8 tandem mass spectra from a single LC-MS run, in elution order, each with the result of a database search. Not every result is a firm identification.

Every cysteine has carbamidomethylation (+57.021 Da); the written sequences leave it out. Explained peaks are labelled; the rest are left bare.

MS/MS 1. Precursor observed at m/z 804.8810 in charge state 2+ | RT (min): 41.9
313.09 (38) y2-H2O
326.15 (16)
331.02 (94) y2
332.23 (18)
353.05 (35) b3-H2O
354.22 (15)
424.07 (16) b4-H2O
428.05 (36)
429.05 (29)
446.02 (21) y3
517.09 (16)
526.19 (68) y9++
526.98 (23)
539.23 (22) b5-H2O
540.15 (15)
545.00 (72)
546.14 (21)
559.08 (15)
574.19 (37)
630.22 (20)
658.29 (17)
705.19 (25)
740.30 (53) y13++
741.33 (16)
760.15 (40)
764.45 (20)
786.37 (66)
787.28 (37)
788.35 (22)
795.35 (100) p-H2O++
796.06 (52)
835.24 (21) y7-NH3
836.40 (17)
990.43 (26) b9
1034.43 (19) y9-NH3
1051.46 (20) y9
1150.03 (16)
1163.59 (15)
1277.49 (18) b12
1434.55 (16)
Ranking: {"ELQADAQAYGDDRR as its M+1 isotope": "90%"}
PTMs: none
Protein match: DNA topoisomerase 4 subunit A (parC, P0AFI3)
Precursor neutral mass: 1607.747 Da (M+1 peak)

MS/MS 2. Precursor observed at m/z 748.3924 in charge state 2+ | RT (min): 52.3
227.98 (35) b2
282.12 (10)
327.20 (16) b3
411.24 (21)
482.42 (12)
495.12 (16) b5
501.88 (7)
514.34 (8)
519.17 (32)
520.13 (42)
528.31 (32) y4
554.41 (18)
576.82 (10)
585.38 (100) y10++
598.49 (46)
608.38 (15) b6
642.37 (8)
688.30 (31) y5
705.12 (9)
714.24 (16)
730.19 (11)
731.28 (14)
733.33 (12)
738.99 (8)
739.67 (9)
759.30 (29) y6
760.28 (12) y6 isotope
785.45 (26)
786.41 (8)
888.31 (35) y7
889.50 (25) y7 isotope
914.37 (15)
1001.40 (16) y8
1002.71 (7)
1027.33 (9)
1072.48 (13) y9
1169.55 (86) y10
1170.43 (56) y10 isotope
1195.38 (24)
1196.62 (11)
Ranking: {"[+26.0157]-SNVPALEACPQKR": "70%", "anything else": "30%"}
Precursor neutral mass: 1494.770 Da

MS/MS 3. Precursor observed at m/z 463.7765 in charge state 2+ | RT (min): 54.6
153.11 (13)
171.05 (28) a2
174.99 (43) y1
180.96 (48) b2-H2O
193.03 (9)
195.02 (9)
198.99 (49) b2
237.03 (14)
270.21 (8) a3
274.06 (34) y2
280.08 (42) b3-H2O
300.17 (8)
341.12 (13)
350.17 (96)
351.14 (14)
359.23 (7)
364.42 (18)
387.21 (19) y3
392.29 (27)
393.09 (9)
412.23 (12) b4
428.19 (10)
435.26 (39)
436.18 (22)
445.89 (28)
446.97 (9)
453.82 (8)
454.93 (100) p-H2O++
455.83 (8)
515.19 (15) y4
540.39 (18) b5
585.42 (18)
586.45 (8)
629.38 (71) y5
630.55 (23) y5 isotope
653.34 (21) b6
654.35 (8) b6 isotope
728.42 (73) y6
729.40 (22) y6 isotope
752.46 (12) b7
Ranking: {"[+26.0157]-ATVNQLVR": "70%", "anything else": "30%"}
Precursor neutral mass: 925.538 Da

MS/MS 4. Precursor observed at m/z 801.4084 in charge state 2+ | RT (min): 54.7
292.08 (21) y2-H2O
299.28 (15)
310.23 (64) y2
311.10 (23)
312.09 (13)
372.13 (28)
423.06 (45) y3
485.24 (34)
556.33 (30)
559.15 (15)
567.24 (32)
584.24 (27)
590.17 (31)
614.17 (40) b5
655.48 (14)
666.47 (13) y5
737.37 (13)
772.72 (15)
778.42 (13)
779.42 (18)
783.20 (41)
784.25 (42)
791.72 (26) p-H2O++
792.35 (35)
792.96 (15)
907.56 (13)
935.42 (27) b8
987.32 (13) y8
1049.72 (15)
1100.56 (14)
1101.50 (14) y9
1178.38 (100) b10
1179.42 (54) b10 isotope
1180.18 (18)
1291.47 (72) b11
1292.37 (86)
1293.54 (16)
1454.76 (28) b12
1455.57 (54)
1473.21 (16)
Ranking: {"TLRENGTYNEIYK as its M+1 isotope": "99%"}
PTMs: none
Protein match: Glutamine-binding periplasmic protein (glnH, P0AEQ5)
Precursor neutral mass: 1600.802 Da (M+1 peak)

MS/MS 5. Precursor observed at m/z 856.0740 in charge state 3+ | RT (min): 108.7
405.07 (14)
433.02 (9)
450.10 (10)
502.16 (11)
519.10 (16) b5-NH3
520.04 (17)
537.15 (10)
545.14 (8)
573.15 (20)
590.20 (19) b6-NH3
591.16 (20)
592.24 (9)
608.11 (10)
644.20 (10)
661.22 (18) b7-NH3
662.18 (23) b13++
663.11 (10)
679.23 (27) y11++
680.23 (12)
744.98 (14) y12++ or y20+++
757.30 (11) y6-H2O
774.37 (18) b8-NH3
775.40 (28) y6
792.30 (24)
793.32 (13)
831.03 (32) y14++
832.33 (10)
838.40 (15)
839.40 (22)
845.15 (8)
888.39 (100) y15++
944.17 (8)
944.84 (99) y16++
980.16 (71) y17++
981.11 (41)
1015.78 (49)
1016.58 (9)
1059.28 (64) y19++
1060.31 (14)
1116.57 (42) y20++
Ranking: {"NGYNSAALN[+0.9840]GDMNQALREQTLER": "30%", "NGYN[+0.9840]SAALNGDMNQALREQTLER": "30%", "N[+0.9840]GYNSAALNGDMNQALREQTLER": "25%", "anything else": "15%"}
These differ only in where the modification sits.
Protein match: ATP-dependent RNA helicase DeaD (deaD, Q8XA87)
Precursor neutral mass: 2565.200 Da

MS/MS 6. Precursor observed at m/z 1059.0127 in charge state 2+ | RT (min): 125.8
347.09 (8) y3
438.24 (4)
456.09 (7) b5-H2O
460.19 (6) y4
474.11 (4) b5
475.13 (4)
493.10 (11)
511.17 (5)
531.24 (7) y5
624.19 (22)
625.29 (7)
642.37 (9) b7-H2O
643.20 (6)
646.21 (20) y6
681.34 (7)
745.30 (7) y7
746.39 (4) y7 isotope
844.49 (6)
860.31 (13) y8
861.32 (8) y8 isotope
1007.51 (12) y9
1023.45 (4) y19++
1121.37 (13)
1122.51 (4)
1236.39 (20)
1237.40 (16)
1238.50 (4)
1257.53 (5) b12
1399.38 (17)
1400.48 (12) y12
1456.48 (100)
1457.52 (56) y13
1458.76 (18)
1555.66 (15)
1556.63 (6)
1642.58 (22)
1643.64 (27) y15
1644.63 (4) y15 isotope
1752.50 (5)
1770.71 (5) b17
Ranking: {"ATSTISVGYDN[+0.9840]FDVDALTAR": "90%"}
PTMs: deamidation on N11
Precursor mass error: +7.0 ppm
Protein match: Glyoxylate/hydroxypyruvate reductase B (tkrA, P58220)
Precursor neutral mass: 2116.011 Da

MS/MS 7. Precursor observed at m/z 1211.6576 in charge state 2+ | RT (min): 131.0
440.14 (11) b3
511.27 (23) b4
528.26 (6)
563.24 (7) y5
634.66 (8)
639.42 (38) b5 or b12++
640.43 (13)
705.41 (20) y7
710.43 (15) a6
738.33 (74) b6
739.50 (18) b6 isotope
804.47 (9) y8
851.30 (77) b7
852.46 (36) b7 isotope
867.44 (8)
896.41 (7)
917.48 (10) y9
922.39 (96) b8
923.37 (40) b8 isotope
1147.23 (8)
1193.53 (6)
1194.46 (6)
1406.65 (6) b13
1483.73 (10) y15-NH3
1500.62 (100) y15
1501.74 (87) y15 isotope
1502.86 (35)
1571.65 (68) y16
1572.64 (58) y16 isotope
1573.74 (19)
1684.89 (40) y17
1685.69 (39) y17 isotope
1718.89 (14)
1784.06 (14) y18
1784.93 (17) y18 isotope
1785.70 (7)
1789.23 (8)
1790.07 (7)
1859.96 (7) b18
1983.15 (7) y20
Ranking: {"[+26.0157]-HIYAQVIAPNGSEVLVAASTVEK": "85%", "anything else": "15%"}
PTMs: an acetaldehyde adduct on the N-terminus
Precursor mass error: +4.2 ppm
Protein match: Large ribosomal subunit protein uL18 (rplR, P0C020)
Precursor neutral mass: 2421.301 Da

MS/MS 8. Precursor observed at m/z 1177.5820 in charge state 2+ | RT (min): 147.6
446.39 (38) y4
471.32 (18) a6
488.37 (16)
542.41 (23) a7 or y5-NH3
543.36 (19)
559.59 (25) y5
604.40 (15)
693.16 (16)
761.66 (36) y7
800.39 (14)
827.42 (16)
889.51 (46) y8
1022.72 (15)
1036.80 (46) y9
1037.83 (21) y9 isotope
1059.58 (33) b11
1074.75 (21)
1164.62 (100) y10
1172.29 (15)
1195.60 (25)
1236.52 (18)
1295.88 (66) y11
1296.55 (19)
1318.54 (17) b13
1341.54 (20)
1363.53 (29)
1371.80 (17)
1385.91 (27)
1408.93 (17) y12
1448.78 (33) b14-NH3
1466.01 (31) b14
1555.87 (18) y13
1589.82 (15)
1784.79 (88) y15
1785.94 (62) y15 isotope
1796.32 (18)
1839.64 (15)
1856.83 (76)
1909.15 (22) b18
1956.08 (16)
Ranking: {"VDGGAVANN[+0.9840]FLMQFQSDILGTR": "50%", "VDGGAVAN[+0.9840]NFLMQFQSDILGTR": "35%"}
These differ only in where the modification sits.
Protein match: Glycerol kinase (glpK, P0A6F4)
Precursor neutral mass: 2353.149 Da

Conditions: Sample organism: Escherichia coli. Cells lysed in urea/SDS with bead beating, reduced, alkylated, S-trap trypsin digestion, C18 desalting; nano reversed-phase C18 LC, 150 min gradient, LTQ Orbitrap Elite data-dependent top-20 CID. Recorded for this sample: material: cells. The enzyme used for digestion was trypsin. Fragmentation was carried out by CID, with LTQ Orbitrap Elite as the instrument. Fragment masses are of low resolution, good to about 0.5 m/z.